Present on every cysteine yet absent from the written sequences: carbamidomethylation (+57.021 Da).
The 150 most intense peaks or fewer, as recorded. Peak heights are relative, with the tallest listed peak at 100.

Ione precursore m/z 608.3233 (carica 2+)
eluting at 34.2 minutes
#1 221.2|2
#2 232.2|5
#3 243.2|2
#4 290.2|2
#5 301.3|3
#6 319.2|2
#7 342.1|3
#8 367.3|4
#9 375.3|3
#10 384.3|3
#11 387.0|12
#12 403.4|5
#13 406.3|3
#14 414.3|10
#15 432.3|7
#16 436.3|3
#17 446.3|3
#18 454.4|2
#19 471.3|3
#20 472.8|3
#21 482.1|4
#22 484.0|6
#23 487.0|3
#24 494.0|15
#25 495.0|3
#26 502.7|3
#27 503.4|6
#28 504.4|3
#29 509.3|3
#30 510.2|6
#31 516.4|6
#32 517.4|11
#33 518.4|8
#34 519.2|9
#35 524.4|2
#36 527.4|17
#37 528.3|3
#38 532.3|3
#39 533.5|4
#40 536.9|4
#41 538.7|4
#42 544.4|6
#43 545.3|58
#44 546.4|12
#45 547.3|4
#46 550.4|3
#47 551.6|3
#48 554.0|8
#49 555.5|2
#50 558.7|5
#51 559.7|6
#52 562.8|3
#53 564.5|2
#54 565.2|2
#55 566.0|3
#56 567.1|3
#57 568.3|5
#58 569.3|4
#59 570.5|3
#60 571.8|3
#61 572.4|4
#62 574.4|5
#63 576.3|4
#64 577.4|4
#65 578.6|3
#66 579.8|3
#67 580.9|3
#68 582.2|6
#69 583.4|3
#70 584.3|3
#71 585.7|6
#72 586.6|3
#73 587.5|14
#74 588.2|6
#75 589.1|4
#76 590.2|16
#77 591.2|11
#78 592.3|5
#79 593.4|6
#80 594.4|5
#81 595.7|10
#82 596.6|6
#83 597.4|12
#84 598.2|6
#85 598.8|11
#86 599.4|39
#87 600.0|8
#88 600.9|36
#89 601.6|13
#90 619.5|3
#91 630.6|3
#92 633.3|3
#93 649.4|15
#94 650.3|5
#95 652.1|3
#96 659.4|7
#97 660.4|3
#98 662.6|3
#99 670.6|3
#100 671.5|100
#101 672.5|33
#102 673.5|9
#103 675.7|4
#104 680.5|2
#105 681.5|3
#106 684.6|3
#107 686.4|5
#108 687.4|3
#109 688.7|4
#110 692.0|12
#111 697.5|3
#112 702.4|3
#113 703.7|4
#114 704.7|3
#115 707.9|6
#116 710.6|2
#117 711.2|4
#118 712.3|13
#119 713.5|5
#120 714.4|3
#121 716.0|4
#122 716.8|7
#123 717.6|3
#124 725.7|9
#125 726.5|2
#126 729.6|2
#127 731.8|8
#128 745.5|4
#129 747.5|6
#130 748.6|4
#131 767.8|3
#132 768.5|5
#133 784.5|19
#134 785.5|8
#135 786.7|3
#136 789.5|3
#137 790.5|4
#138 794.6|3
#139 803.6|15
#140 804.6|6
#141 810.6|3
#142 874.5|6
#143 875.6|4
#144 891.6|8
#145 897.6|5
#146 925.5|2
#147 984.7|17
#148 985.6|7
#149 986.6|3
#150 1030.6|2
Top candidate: ACSLLPAPASTK
Match confidence: 99%
Modified residues: only the fixed ones | Formula: C52H90N14O17S | Calculated mass: 1214.6329 Da | Precursor error: -0.7 ppm | Share of listed intensity explained: 36% | Cleavages seen: 7 of 11 | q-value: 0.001 | Organism: Rattus norvegicus | Residues the ladder does not order: A1-C2, A9-K12
Fragment assignments: y7 671.5, b5 545.3, parent-H2O(2+) 599.4, y7 isotope 672.5, y8 784.5, y10 984.7, b5-H2O 527.4, b5 isotope 546.4, a5 517.4, b4-H2O 414.3, y8 isotope 785.5, y10 isotope 985.6, b4 432.3, y5 503.4, y9 897.6, b2 232.2, y6 574.4, b8 810.6, b5-H2O isotope 528.3, y4 406.3, b3 319.2

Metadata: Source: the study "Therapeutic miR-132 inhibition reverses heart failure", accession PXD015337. Organism(s): Rattus norvegicus. Recorded for this sample: material: neonatal rat cardiomyocytes, membrane protein fraction. The protease here was trypsin. For these measurements the instrument was Orbitrap Fusion Lumos. Fragment masses are of low resolution, good to about 0.5 m/z.